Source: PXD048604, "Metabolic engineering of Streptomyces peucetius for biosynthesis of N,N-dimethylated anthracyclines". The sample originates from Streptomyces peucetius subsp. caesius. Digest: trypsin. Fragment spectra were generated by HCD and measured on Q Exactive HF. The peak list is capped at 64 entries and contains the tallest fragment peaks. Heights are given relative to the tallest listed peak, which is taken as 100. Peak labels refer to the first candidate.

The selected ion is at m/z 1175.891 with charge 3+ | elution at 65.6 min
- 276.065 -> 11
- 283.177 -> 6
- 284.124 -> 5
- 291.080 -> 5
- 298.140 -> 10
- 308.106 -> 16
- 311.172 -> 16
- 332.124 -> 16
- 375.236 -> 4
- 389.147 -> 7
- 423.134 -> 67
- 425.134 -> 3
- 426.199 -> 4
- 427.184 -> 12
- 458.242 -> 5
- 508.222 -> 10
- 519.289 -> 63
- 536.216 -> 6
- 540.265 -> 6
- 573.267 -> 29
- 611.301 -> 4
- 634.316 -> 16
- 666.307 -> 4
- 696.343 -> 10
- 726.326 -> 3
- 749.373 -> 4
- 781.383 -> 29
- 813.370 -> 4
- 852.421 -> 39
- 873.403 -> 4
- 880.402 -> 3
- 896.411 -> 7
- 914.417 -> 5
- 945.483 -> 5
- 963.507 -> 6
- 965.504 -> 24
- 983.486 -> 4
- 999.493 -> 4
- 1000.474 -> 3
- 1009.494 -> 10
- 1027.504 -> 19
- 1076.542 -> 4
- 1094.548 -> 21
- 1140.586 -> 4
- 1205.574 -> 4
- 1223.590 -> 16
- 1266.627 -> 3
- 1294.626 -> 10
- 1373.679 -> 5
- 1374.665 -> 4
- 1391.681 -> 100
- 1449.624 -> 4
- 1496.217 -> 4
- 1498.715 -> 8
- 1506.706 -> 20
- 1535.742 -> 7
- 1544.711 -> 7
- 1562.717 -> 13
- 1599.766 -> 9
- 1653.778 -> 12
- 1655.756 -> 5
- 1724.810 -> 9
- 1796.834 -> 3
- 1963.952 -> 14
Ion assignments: 276.065 -> internal C[+57.0215]D; 284.124 -> internal DPA; 298.140 -> internal PAE; 308.106 -> b2; 311.172 -> internal PAAA; 375.236 -> y3; 389.147 -> internal C[+57.0215]DL; 423.134 -> b3; 427.184 -> internal PAEE; 458.242 -> internal PAAAF; 508.222 -> a4; 519.289 -> y5; 536.216 -> b4; 540.265 -> internal PAEEL; 573.267 -> internal PAAAFD; 611.301 -> internal PAEELA; 634.316 -> y6; 666.307 -> internal PGVM[+15.9949]QH; 696.343 -> y13 2+; 781.383 -> y7; 852.421 -> y8; 965.504 -> y9; 1076.542 -> y10-H2O; 1094.548 -> y10; 1205.574 -> y11-H2O; 1223.590 -> y11; 1294.626 -> y12; 1373.679 -> y13-H2O; 1374.665 -> y13-NH3; 1391.681 -> y13; 1449.624 -> b12; 1498.715 -> b13-CH4SO; 1506.706 -> y14; 1544.711 -> b13-H2O; 1562.717 -> b13; 1653.778 -> y15; 1724.810 -> y16; 1963.952 -> y19
Possible peptides: {"FC[+57.0215]DLPGVM[+15.9949]QHFTIPAAAFDPAEELAFDGSSIR": "98%"}
Formula: C158H233N39O49S2
Calculated monoisotopic mass: 3524.6381 Da
Share of listed intensity explained: 81%
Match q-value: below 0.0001
Precursor neutral mass: 3524.651 Da
Residues the ladder does not order: F1-C2, P5-T12, P14-A16, G28-S29, S30-R32